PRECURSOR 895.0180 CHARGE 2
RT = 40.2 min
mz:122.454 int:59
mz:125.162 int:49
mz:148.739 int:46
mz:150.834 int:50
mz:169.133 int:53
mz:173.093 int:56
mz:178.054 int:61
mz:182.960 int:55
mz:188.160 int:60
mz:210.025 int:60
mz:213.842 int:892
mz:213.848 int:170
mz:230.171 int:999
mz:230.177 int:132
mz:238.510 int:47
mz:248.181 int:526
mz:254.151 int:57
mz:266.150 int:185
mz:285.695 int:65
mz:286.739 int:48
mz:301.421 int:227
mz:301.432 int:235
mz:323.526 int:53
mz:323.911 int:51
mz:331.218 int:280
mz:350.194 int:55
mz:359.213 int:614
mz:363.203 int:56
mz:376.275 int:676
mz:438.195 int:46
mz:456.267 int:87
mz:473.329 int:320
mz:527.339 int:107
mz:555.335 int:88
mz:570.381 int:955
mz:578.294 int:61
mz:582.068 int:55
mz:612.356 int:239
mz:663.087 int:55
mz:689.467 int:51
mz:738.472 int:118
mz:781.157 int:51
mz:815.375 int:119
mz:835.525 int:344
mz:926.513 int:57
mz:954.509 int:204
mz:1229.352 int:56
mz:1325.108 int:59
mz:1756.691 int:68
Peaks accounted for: 376.275 is y1 +K(+229.16), 473.329 is y2 +P, 570.381 is y3 +P, 738.472 is y5 +PA, 835.525 is y6 +P, 359.213 is b1 +(+229.16)-E, 456.267 is b2 +P, 555.335 is b3 +V, 612.356 is b4 +G, 954.509 is b8, 331.218 is a1, 527.339 is a3, 926.513 is a8, 254.151 is PVG internal, 266.150 is APP internal, 363.203 is PPAP internal, 230.171 is cleaved tag
Candidate peptides:
#1 (+229.16)-EPVGPSSAPPAPPK(+229.16), 0.99
Precursor mass error: +1.5 ppm | Intensity explained: 59% | Bonds covered: 9 of 13 | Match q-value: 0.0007 | Measured neutral mass: 1788.021 Da

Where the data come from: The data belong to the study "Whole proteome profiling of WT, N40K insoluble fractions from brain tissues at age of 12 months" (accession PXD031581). Source organism: Mus musculus. Conditions of this sample: run type: fraction series; material: hippocampus; time: 12 months of age; extract: RIPA-insoluble fraction (8 M urea, 2% SDS); tmt mix: wild type and N40K transgenic; fraction: 35. Peptides were generated by digestion with trypsin. Acquisition: HCD on Q Exactive HF.